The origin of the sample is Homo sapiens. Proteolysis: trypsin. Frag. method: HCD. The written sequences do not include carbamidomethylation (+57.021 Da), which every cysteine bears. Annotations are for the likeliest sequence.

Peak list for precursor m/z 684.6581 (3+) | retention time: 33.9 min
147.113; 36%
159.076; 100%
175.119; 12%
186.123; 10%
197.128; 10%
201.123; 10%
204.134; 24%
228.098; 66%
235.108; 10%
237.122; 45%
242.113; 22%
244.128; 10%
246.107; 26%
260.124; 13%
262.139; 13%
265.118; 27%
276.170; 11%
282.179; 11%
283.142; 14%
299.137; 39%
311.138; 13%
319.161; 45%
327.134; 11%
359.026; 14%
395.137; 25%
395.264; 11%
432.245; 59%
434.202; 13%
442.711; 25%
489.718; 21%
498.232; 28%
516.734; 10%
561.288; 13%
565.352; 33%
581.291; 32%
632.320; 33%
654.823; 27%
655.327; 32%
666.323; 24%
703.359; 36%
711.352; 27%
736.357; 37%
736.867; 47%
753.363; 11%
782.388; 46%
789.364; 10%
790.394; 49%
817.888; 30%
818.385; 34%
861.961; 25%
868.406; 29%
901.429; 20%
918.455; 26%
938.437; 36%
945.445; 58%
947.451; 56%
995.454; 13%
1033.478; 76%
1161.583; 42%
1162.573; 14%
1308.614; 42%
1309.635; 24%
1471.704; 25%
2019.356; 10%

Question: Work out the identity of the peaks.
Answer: 159.076 (b2), 1033.478 (y10), 228.098 (b3-H2O), 432.245 (y4), 947.451 (y17^2), 790.394 (y8), 319.161 (y3), 237.122 (int TY-CO), 1161.583 (y11), 299.137 (b4-H2O), 736.357 (y13^2), 147.113 (y1), 703.359 (y7), 938.437 (y17-H2O^2), 818.385 (y14^2 isotope), 632.320 (y6), 581.291 (y11^2), 655.327 (y12^2 isotope), 817.888 (y14^2), 868.406 (y15^2), 265.118 (int TY), 654.823 (y12^2), 918.455 (y9), 246.107 (b3), 1471.704 (y13), 242.113 (int SAT-H2O), 901.429 (y9-NH3), 283.142 (int YF-CO), 561.288 (y5), 262.139 (y2), 311.138 (int YF), 260.124 (int SAT), 327.134 (int YY), 276.170 (int FK), 244.128 (y2-H2O)

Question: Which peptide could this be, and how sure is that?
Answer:
1. SASATYYFKDQSAAEIGDK | 99%

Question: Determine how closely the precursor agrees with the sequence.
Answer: The calculated m/z is 684.6567, so the error is +2.0 ppm.

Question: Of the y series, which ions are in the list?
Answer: y1, y2, y3, y4, y5, y6, y7, y8, y9, y10, y11, y12, y13, y14, y15 and y17.